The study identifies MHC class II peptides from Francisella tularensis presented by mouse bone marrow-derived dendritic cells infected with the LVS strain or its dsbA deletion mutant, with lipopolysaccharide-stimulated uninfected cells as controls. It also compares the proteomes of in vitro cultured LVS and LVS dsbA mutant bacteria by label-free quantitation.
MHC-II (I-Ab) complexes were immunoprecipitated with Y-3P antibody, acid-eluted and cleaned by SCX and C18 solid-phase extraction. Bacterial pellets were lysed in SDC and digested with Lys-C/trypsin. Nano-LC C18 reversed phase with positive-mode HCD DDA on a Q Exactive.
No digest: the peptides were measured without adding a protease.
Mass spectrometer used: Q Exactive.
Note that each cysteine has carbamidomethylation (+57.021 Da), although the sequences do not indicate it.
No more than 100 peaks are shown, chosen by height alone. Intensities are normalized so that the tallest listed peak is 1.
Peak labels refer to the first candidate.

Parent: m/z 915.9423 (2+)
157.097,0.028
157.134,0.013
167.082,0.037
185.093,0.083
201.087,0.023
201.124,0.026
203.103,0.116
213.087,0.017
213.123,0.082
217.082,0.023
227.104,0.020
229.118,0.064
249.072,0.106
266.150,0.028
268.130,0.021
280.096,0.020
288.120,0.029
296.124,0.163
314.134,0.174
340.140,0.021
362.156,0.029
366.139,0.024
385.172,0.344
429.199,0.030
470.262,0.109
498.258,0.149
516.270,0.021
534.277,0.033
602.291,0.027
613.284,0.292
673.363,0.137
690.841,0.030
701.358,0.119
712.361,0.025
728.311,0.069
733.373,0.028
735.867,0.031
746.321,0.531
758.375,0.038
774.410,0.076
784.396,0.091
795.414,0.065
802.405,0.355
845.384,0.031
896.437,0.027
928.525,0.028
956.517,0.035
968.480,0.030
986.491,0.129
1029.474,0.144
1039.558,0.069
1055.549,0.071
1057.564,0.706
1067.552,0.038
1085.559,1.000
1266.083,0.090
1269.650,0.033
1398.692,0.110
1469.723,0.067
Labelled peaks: 249.072 (y2 +DD); 362.156 (y3 +L); 746.321 (y7); 845.384 (y8 +V); 1029.474 (y10 +PS); 602.291 (b5); 701.358 (b6 +V); 802.405 (b7 +T); 986.491 (b9 +PS); 1085.559 (b10 +V); 1269.650 (b12 +PS); 1398.692 (b13 +E); 1469.723 (b14 +A); 728.311 (y7-H2O); 213.087 (b2-H2O); 784.396 (b7-H2O); 968.480 (b9-H2O); 1067.552 (b10-H2O); 534.277 (b10-H2O++); 690.841 (b13-H2O++); 203.103 (a2); 673.363 (a6); 774.410 (a7); 1057.564 (a10); 157.097 (internal PS-CO); 167.082 (internal PS-H2O); 185.093 (internal PS); 201.087 (internal EA); 201.124 (internal VT); 217.082 (internal SE); 229.118 (internal LD); 288.120 (internal SEA); 296.124 (internal PSE-H2O); 314.134 (internal PSE); 385.172 (internal PSEA); 429.199 (internal EALD); 498.258 (internal PSEAL); 613.284 (internal PSEALD)
Peptide candidates:
#1 ETRSQVTPSVPSEALDD - 99%
Modified residues: none | Theoretical neutral mass: 1829.8643 Da | Backbone bonds with an ion: 9 of 16 | Measured neutral mass: 1829.870 Da